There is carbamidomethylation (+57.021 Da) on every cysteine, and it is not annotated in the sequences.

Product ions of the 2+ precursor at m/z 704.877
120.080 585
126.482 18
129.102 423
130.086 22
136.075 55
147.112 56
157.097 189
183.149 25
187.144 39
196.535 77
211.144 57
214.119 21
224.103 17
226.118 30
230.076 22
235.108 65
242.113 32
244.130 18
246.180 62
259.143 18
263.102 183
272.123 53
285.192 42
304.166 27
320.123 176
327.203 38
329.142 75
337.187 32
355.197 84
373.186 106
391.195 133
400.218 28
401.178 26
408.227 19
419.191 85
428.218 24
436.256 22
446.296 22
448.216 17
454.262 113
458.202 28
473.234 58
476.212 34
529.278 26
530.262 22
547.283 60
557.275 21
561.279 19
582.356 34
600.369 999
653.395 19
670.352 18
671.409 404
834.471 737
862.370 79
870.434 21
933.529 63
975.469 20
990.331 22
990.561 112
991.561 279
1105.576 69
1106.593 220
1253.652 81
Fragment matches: 147.112 [y1], 246.180 [y2], 446.296 [y4], 600.369 [y6], 671.409 [y7], 834.471 [y8], 933.529 [y9], 990.561 [y10], 1105.576 [y11], 157.097 [b2], 304.166 [b3], 419.191 [b4], 476.212 [b5], 130.086 [y1-NH3], 582.356 [y6-H2O], 653.395 [y7-H2O], 327.203 [y7-H2O^2], 401.178 [b4-H2O], 458.202 [b5-H2O], 557.275 [b6-H2O], 129.102 [a2], 391.195 [a4], 448.216 [a5], 224.103 [PGS-H2O internal], 226.118 [APG internal], 235.108 [YA internal], 242.113 [PGS internal], 263.102 [FD internal], 272.123 [DGV internal], 320.123 [FDG internal], 355.197 [PGSI internal], 454.262 [PGSIV internal], 120.080 [imm. F], 136.075 [imm. Y]
First choice: GVFDGVYAPGSIVK
Certainty: near certain
Other contenders: none close
Molecular formula: C66H101N15O19 | Monoisotopic mass: 1407.7398 Da | Backbone bonds with an ion: 10 of 13 | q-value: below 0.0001 | Taxon: Sordaria macrospora | Order not fixed by the main ion series: G1-V2, P9-G10, S11-I12

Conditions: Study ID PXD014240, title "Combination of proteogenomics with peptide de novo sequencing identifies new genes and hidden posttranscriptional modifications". Species of origin: Sordaria macrospora. Sample details: strain: R19027 (wild type); genotype: wild type; genome: PRJNA391581; material: mycelium; time: 7 days; medium: BMM liquid medium; method: trypsin digestion, pH 8. Protein digestion was performed with trypsin.